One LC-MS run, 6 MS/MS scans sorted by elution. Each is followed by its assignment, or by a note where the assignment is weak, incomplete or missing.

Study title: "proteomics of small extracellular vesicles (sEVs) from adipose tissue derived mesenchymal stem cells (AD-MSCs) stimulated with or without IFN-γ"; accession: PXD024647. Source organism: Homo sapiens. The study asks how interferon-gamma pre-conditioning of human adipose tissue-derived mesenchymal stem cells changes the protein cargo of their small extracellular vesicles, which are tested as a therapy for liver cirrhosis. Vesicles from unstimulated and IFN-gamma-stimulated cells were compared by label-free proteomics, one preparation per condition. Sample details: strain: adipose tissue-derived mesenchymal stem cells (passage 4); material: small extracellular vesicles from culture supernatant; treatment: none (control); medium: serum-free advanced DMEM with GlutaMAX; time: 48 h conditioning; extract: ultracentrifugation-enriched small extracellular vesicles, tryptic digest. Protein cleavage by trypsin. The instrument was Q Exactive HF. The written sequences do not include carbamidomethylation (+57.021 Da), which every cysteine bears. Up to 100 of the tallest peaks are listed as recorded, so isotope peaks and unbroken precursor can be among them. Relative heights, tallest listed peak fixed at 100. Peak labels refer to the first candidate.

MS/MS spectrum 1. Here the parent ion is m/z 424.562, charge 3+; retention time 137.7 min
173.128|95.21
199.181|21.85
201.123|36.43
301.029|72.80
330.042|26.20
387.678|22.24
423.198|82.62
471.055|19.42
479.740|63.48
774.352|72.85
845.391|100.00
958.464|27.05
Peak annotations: 173.128 [a(2)]; 201.123 [b(2)]; 387.678 [y(6)^2]; 479.740 [y(8)^2]; 774.352 [y(6)]; 845.391 [y(7)]; 958.464 [y(8)]
Possible identities:
* LSIIATD[-18.0106]HTYR: 15%
* LSIIAT[-18.0106]DHTYR: 10%
* LSIIATDHT[-18.0106]YR: 10%
Localization is not certain.
Neutral mass: 1270.664 Da

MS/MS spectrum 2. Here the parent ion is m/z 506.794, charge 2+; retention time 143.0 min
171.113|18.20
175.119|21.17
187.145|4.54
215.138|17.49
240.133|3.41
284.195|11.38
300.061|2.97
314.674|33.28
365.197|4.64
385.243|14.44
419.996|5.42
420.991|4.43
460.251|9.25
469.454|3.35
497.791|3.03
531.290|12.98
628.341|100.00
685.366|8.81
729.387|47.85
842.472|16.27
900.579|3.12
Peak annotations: 171.113 [b(2)]; 187.145 [LT-CO internal]; 215.138 [LT internal]; 284.195 [b(3)]; 314.674 [y(5)^2]; 365.197 [y(6)^2]; 385.243 [b(4)]; 497.791 [p-H2O^2]; 628.341 [y(5)]; 729.387 [y(6)]; 842.472 [y(7)]
Possible identities:
* VALTWTPPK: 60%
* VALPGVDVSR: 10%
Another sequence also explains some of the peaks.
Neutral mass: 1011.573 Da

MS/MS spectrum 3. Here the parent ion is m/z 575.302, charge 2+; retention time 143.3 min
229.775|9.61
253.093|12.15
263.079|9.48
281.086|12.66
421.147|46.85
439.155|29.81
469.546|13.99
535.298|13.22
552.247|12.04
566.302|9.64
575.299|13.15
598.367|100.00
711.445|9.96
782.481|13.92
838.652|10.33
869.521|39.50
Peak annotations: 253.093 [a(2)]; 263.079 [b(2)-H2O]; 281.086 [b(2)]; 421.147 [b(4)-H2O]; 439.155 [b(4)]; 552.247 [b(5)]; 566.302 [p-H2O^2]; 575.299 [p^2]; 598.367 [y(5)]; 711.445 [y(6)]; 782.481 [y(7)]; 869.521 [y(8)]
Possible identities:
* [+27.9949]-DHSAIPVINR: 40%
Neutral mass: 1148.589 Da

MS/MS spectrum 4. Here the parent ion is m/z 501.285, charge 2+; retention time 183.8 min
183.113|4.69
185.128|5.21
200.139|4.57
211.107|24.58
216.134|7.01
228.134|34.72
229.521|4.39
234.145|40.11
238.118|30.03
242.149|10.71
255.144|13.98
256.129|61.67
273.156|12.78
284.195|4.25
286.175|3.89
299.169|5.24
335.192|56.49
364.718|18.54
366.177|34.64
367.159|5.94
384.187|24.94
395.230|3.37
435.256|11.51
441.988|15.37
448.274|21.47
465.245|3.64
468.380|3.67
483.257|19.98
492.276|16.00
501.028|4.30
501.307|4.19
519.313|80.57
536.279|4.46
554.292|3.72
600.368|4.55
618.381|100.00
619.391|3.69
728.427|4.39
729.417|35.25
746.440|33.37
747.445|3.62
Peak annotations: 185.128 [AL internal]; 216.134 [y(2)-H2O]; 228.134 [a(2)]; 234.145 [y(2)]; 238.118 [b(2)-H2O]; 242.149 [LQ internal]; 256.129 [b(2)]; 284.195 [VAL internal]; 286.175 [ALT internal]; 299.169 [QVA internal]; 335.192 [y(3)]; 364.718 [y(7)-H2O^2]; 366.177 [b(3)-H2O]; 367.159 [b(3)-NH3]; 384.187 [b(3)]; 448.274 [y(4)]; 465.245 [b(4)-H2O]; 483.257 [b(4)]; 492.276 [p-H2O^2]; 519.313 [y(5)]; 536.279 [b(5)-H2O]; 554.292 [b(5)]; 600.368 [y(6)-H2O]; 618.381 [y(6)]; 728.427 [y(7)-H2O]; 729.417 [y(7)-NH3]; 746.440 [y(7)]; 747.445 [y(7) iso1]
Possible identities:
* [+27.9949]-NLQVALTSK: 80%
Neutral mass: 1000.555 Da

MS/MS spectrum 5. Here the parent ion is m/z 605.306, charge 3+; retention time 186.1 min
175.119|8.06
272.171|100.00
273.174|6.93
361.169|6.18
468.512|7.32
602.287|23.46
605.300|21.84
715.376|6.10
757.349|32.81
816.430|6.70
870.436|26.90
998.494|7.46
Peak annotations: 175.119 [y(1)]; 272.171 [y(2)]; 273.174 [y(2) iso1]; 602.287 [y(5)]; 715.376 [y(6)]; 757.349 [b(6)]; 816.430 [y(7)]; 870.436 [b(7)]; 998.494 [b(8)]
Possible identities:
* [+27.9949]-NIDRTELQTITNDPR: 80%
* NIDRT[+27.9949]ELQTITNDPR: 5%
Localization is not certain.
Protein match: Collagen alpha-3(VI) chain (COL6A3, P12111)
Position in protein: 1577-1591
Neutral mass: 1812.896 Da

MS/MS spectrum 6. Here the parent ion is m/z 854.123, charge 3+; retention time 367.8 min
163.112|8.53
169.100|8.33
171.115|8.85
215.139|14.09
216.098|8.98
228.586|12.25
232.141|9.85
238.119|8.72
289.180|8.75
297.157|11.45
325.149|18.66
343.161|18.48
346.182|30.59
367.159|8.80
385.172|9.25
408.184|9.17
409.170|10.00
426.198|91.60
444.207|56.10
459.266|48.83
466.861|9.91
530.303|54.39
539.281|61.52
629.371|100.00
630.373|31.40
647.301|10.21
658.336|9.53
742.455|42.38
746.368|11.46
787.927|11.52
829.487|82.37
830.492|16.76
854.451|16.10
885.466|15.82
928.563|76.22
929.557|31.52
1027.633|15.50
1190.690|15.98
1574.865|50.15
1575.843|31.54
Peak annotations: 215.139 [IT internal]; 216.098 [TN internal]; 232.141 [y(2)]; 325.149 [b(3)-H2O]; 343.161 [b(3)]; 346.182 [y(3)]; 385.172 [PGTE internal]; 426.198 [b(4)-H2O]; 444.207 [b(4)]; 459.266 [y(4)]; 530.303 [y(5)]; 539.281 [b(5)-H2O]; 629.371 [y(6)]; 630.373 [y(6) iso1]; 647.301 [PGTEYV internal]; 658.336 [b(6)]; 742.455 [y(7)]; 787.927 [y(15)^2]; 829.487 [y(8)]; 830.492 [y(8) iso1]; 885.466 [b(8)]; 928.563 [y(9)]; 1027.633 [y(10)]; 1190.690 [y(11)]; 1574.865 [y(15)]
Possible identities:
* [+27.9949]-NSITLTNLTPGTEYVVSIVALNGR: 85%
Intensity explained: 82%
Backbone bonds with an ion: 15 of 23
Protein match: Fibronectin (FN1, P02751)
Position in protein: 1502-1525
Neutral mass: 2559.347 Da